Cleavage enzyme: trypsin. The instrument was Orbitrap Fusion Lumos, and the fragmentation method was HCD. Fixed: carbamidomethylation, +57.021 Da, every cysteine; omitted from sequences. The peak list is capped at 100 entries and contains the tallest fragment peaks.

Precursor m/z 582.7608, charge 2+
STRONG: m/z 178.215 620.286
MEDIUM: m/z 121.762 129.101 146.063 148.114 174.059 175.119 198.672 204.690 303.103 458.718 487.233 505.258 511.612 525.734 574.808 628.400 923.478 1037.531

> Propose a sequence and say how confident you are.
(ac)-MEK(gg)DGLCR
Reliability: 0.99

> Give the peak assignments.
a1 at 146.063, b1 at 174.059, y1 at 175.119, b2 at 303.103, y7-H2O^2 at 487.233, y4 at 505.258, y5 at 620.286

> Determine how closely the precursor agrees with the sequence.
theoretical_mz=582.7604; error=+0.6 ppm.

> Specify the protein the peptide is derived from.
Cyclin-dependent kinase 6 (CDK6, Q00534), residues 1 to 8.

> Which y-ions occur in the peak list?
y1, y4 and y5.